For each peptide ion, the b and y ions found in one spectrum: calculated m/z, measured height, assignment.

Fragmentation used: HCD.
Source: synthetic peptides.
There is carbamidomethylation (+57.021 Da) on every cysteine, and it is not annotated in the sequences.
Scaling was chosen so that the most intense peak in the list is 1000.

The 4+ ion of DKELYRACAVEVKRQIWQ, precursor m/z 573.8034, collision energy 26
(574.298 1000) <y4>
(683.695 182) <y16^3>
(147.076 81) <y1>
(716.046 74) <b17^3>
(640.681 52) <y15^3>
(573.638 37) <b14^3>
(479.285 35) <y7^2>
(654.019 34) <b16^3>
(668.322 28) <b11^2>
(602.986 28) <y14^3>
(244.129 27) <b2>
(333.156 19) <y2>
(373.172 15) <b3>
(730.399 10) <y5>
(603.800 8) <b10^2>
(744.393 7) <y12^2>
(858.494 6) <y6>
(717.856 6) <b12^2>
(616.325 4) <b15^3>
(486.256 4) <b4>

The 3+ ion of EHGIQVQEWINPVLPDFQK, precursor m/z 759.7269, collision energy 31
(634.320 1000) <y5>
(943.525 658) <y8>
(921.442 541) <b8>
(747.404 403) <y6>
(1107.522 321) <b9>
(1057.568 318) <y9>
(664.341 238) <b6>
(472.266 198) <y8^2>
(565.273 162) <b5>
(792.400 157) <b7>
(422.240 136) <y3>
(846.472 117) <y7>
(554.265 110) <b9^2>
(1220.606 100) <b10>
(267.109 85) <b2>
(461.225 84) <b8^2>
(437.214 66) <b4>
(1170.652 65) <y10>
(324.130 60) <b3>
(1334.649 57) <b11>
(537.267 43) <y4>
(275.171 43) <y2>
(396.704 41) <b7^2>
(529.287 36) <y9^2>
(147.113 36) <y1>
(332.674 23) <b6^2>
(610.807 22) <b10^2>
(667.828 21) <b11^2>
(716.354 15) <b12^2>
(283.140 13) <b5^2>
(1356.731 12) <y11>
(317.663 11) <y5^2>
(374.205 8) <y6^2>

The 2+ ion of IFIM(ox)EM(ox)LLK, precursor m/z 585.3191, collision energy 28
(909.478 1000) <y7>
(261.160 986) <b2>
(796.394 629) <y6>
(455.243 575) <y7^2>
(528.777 502) <y8^2>
(1056.547 337) <y8>
(147.113 223) <y1>
(649.359 202) <y5>
(260.197 123) <y2>
(374.244 67) <b3>
(520.316 49) <y4>
(398.701 32) <y6^2>
(373.281 27) <y3>
(521.279 24) <b4>

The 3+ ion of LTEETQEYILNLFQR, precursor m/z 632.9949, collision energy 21
(677.373 1000) <y5>
(790.457 999) <y6>
(994.436 824) <b8>
(450.246 579) <y3>
(1107.520 475) <b9>
(831.373 452) <b7>
(563.330 315) <y4>
(903.541 286) <y7>
(175.119 194) <y1>
(395.732 191) <y6^2>
(1066.604 167) <y8>
(303.178 167) <y2>
(215.139 150) <b2>
(892.447 100) <y14^2>
(452.274 99) <y7^2>

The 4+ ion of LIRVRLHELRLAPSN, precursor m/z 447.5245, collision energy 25
(552.346 1000) <b14^3>
(490.984 566) <b12^3>
(133.061 170) <y1>
(523.335 30) <b13^3>
(509.319 20) <b8^2>
(429.610 19) <b10^3>
(467.305 19) <b11^3>
(444.798 11) <b7^2>
(317.146 7) <y3>
(220.093 5) <y2>
(319.727 3) <b5^2>
(296.868 2) <b7^3>
(339.882 2) <b8^3>
(383.277 1) <b3>

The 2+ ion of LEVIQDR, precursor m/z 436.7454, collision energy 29
(630.357 1000) <y5>
(243.134 566) <b2>
(531.289 439) <y4>
(759.400 291) <y6>
(418.204 202) <y3>
(175.119 122) <y1>
(342.202 113) <b3>
(290.146 34) <y2>
(315.682 33) <y5^2>
(266.148 11) <y4^2>

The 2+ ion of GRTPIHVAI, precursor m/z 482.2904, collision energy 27
(331.690 1000) <b6^2>
(381.224 636) <b7^2>
(416.743 457) <b8^2>
(662.373 252) <b6>
(525.314 184) <b5>
(203.139 43) <y2>
(761.442 33) <b7>
(439.266 25) <y4>
(302.207 22) <y3>
(132.102 21) <y1>
(214.130 7) <b2>
(315.178 7) <b3>
(750.451 6) <y7>
(832.479 4) <b8>

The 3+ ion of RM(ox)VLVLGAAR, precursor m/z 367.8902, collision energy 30
(374.215 1000) <y4>
(487.299 583) <y5>
(403.212 445) <b3>
(516.296 404) <b4>
(175.119 359) <y1>
(615.365 325) <b5>
(586.367 110) <y6>
(246.156 72) <y2>
(317.193 70) <y3>
(304.144 59) <b2>
(202.110 15) <b3^2>